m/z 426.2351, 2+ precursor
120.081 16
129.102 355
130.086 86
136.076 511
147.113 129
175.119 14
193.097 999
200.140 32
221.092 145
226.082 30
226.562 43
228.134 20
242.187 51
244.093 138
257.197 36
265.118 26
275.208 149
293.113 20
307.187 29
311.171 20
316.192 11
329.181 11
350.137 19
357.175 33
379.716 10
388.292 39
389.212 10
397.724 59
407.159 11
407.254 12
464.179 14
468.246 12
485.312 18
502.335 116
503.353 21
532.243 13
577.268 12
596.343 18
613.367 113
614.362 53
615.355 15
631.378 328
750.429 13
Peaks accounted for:
147.113,y1 +K
275.208,y2 +K
388.292,y3 +I
502.335,y4 +N
631.378,y5 +E
316.192,y5^2+
397.724,y6^2+ +Y
221.092,b2 +GY
350.137,b3 +E
464.179,b4 +N
129.102,y1-H2O
130.086,y1-NH3
257.197,y2-H2O
485.312,y4-NH3
613.367,y5-H2O
307.187,y5-H2O^2+
389.212,y6-NH3^2+
193.097,a2
200.140,internal NI-CO
226.082,internal EN-H2O
228.134,internal NI
242.187,internal IK
244.093,internal EN
265.118,internal YE-CO
293.113,internal YE
357.175,internal ENI
407.159,internal YEN
136.076,immonium Y
Interpretation: GYENIKK (prob. 0.99)
Modified residues: none | Calculated mass: 850.4549 Da | Error: +0.9 ppm | Bonds covered: 6 of 6 | Taxon: Fervidobacterium pennivorans | Neutral mass: 850.456 Da | Residues whose order the peaks leave open: none

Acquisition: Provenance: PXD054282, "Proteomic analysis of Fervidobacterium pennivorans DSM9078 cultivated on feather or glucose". The sample originates from Fervidobacterium pennivorans DSM 9078. Recorded for this sample: strain: DSM 9078; genome: CP003260. Enzyme: trypsin. Instrument of acquisition: Orbitrap Exploris 480.